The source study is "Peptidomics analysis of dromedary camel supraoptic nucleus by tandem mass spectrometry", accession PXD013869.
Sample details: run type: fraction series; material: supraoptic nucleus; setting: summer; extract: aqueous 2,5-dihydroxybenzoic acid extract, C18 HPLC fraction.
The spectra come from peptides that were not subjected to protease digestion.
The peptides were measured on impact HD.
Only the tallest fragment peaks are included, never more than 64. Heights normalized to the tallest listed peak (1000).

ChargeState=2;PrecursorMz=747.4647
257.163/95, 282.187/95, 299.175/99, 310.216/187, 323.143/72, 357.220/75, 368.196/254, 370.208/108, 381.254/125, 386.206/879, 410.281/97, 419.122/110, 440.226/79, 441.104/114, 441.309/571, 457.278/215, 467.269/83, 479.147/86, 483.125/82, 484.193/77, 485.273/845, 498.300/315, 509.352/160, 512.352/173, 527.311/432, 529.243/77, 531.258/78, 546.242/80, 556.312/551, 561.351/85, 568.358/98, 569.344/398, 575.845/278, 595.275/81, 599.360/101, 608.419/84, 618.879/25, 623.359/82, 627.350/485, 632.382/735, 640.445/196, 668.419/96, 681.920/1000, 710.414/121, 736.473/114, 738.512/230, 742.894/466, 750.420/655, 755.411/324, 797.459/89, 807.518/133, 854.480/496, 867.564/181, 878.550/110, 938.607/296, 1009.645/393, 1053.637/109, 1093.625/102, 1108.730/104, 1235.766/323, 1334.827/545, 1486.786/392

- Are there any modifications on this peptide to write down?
  No.

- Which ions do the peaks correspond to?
  441.309 = y4, 512.352 = y5, 640.445 = y6, 867.564 = y8, 938.607 = y9, 1009.645 = y10, 1108.730 = y11, 257.163 = b3, 386.206 = b4, 485.273 = b5, 556.312 = b6, 627.350 = b7, 755.411 = b8, 854.480 = b9, 1053.637 = b11, 527.311 = b11^2, 575.845 = b12^2, 632.382 = b13^2, 681.920 = b14^2, 368.196 = b4-H2O, 467.269 = b5-H2O, 623.359 = b13-H2O^2, 457.278 = a5, 599.360 = a7, 282.187 = internal APL, 299.175 = internal AQV, 310.216 = internal PLV, 357.220 = internal KEV, 370.208 = internal VAAQ, 381.254 = internal APLV, 410.281 = internal KAPL

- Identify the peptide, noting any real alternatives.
  AGKEVAAQVKAPLVL
Certainty: 0.99

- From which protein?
  Parkinson disease protein 7 homolog (Cadr_000013169, A0A5N4DDL3), residues 207 to 221.